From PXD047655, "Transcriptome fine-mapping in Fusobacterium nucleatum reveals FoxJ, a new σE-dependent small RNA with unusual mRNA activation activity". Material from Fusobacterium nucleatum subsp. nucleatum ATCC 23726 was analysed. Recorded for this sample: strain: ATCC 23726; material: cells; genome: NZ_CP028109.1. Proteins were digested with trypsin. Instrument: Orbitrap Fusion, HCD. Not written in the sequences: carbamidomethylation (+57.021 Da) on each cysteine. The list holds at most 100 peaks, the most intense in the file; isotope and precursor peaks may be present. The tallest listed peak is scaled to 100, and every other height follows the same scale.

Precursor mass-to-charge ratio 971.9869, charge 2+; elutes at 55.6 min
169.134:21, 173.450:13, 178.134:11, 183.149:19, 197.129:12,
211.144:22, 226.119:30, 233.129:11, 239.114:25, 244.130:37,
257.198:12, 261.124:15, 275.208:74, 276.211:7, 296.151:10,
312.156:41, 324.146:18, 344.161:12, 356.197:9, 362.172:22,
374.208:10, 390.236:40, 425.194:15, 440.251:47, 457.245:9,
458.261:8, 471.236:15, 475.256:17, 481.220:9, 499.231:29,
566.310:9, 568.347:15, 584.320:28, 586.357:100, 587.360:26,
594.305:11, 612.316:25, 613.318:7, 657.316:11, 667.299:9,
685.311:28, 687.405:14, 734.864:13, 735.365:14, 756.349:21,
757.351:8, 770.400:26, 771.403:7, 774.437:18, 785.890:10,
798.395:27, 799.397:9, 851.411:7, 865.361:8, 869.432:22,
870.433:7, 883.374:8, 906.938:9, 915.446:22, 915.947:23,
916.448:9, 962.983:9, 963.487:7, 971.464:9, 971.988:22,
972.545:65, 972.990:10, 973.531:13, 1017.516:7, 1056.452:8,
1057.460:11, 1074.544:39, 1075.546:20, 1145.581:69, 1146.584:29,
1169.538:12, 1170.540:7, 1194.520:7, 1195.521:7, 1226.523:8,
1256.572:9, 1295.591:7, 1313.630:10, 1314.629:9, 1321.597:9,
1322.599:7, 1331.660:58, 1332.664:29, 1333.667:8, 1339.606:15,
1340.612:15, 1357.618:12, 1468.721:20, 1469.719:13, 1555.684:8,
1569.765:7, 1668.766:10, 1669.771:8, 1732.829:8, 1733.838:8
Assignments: 275.208 [y2+ +KK]; 390.236 [y3+ +D]; 586.357 [y5+ +PV]; 687.405 [y6+ +T]; 774.437 [y7+ +S]; 1017.516 [y9+ +NE]; 1074.544 [y10+ +G]; 1145.581 [y11+ +A]; 1331.660 [y12+ +W]; 1468.721 [y13+ +H]; 734.864 [y13++]; 1569.765 [y14+ +T]; 1732.829 [y15+ +Y]; 915.446 [y16++ +P]; 211.144 [b2+ +IP]; 374.208 [b3+ +Y]; 475.256 [b4+ +T]; 612.316 [b5+ +H]; 798.395 [b6+ +W]; 869.432 [b7+ +A]; 1169.538 [b10+ +GNE]; 1256.572 [b11+ +S]; 1357.618 [b12+ +T]; 1668.766 [b15+ +PVD]; 257.198 [y2-H2O+]; 568.347 [y5-H2O+]; 906.938 [y16-NH3++]; 356.197 [b3-H2O+]; 457.245 [b4-H2O+]; 594.305 [b5-H2O+]; 1339.606 [b12-H2O+]; 183.149 [a2+]; 584.320 [a5+]; 770.400 [a6+]; 962.983 [precursor-H2O++]; 971.988 [precursor++]; 169.134 [PV-CO internal]; 197.129 [PV internal]; 233.129 [PY-CO internal]; 239.114 [TH internal]; 244.130 [DK internal]; 261.124 [PY internal]; 296.151 [HW-CO internal]; 312.156 [PVD internal]; 324.146 [HW internal]; 344.161 [PYT-H2O internal]; 362.172 [PYT internal]; 425.194 [THW internal]; 440.251 [PVDK internal]; 499.231 [PYTH internal]; 685.311 [PYTHW internal]; 756.349 [PYTHWA internal]; 276.211 [y2+ isotope]; 587.360 [y5+ isotope]; 613.318 [b5+ isotope]; 735.365 [y13++ isotope]; 757.351 [PYTHWA internal isotope]; 771.403 [a6+ isotope]; 799.397 [b6+ isotope]; 870.433 [b7+ isotope]; 915.947 [y16++ isotope]; 916.448 [y16++ 2nd isotope]; 963.487 [precursor-H2O++ isotope]; 1075.546 [y10+ isotope]; 1146.584 [y11+ isotope]; 1170.540 [b10+ isotope]; 1332.664 [y12+ isotope]; 1333.667 [y12+ 2nd isotope]; 1340.612 [b12-H2O+ isotope]; 1469.719 [y13+ isotope]; 1669.771 [b15+ isotope]; 1733.838 [y15+ isotope]
Interpretation: IPYTHWAGNESTPVDKK
How sure: 99%
Calculated monoisotopic mass: 1941.9585 Da; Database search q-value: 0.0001; Measured neutral mass: 1941.959 Da; Order taken from the database: N9-E10, P13-V14